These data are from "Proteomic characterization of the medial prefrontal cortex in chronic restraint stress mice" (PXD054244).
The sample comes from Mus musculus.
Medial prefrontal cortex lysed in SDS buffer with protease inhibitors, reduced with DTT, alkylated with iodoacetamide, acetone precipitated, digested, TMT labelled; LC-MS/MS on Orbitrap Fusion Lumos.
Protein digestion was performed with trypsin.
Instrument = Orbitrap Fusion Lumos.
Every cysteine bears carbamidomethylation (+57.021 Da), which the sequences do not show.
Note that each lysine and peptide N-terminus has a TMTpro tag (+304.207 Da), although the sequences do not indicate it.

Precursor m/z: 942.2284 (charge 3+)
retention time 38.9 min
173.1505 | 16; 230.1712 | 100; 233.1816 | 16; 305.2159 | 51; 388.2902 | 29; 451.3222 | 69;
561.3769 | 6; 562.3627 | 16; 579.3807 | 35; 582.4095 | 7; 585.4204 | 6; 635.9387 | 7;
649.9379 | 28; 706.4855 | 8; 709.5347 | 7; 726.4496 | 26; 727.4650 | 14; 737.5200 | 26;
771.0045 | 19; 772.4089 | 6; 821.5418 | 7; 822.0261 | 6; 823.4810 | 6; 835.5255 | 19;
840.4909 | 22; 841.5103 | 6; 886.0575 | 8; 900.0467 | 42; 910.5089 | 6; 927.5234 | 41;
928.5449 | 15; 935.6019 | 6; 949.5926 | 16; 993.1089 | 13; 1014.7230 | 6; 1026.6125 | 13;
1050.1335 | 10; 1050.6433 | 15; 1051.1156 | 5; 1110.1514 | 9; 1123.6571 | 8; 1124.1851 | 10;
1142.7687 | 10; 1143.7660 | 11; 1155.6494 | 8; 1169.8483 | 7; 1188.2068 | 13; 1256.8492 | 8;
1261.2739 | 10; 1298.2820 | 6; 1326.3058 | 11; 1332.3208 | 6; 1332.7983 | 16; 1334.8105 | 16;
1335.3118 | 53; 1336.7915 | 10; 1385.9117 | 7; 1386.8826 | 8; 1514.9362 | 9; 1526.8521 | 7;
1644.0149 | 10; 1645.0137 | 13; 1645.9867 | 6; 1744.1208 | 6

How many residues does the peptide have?
Its length is 13 residues.

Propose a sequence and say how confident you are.
KKELEEEVSNFQK
Estimated confidence: 99%

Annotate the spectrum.
whole tag	305.2159
y1	451.3222
y2-NH3	562.3627
y2	579.3807
b2²⁺	585.4204
b3²⁺	649.9379
b4²⁺	706.4855
a1	709.5347
y3	726.4496
b1	737.5200
b5²⁺	771.0045
y4-NH3	823.4810
b6²⁺	835.5255
y4	840.4909
b7²⁺	900.0467
y5-NH3	910.5089
y5	927.5234
b8²⁺	949.5926
b9²⁺	993.1089
y6	1026.6125
b10²⁺	1050.1335
b10²⁺ iso1	1050.6433
b11²⁺	1123.6571
y7	1155.6494
b2	1169.8483

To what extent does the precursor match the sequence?
The error is +5.1 ppm relative to the theoretical m/z of 942.2236.

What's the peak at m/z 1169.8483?
The peak at m/z 1169.8483 belongs to b2, i.e. the first 2 residues (KK), charge 1+.

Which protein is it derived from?
Septin-11 (Septin11, Q8C1B7), residues 385 to 397.